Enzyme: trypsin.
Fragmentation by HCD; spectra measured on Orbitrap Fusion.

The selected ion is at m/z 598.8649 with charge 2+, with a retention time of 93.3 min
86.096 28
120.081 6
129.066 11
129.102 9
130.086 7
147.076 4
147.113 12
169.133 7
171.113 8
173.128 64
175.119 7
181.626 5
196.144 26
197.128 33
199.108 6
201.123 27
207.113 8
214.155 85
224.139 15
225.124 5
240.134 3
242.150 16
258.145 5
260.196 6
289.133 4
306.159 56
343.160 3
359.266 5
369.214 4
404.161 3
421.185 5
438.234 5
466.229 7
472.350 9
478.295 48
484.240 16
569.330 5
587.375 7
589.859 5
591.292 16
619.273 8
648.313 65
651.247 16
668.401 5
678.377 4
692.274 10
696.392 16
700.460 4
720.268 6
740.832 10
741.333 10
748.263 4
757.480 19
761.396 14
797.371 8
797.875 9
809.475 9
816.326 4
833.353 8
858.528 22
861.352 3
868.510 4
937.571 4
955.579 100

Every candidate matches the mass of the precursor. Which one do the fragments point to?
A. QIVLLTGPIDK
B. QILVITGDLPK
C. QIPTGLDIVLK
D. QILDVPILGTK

(C)
Tally of matched b and y ions: 4 for A, 4 for B, 11 for C and 5 for D.

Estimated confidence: firm, 99%
Annotation:
imm(L/I) 86.096
y(1)-H2O 129.102
y(1)-NH3 130.086
y(1) 147.113
int GL 171.113
int PT 199.108
a(2) 214.155
b(2)-H2O 224.139
b(2)-NH3 225.124
b(2) 242.150
y(2) 260.196
y(3) 359.266
int IPTG 369.214
y(4) 472.350
y(9)(2+) 478.295
int PTGLD 484.240
y(5) 587.375
parent-H2O(2+) 589.859
y(6) 700.460
y(7) 757.480
y(8) 858.528
y(9)-H2O 937.571
y(9) 955.579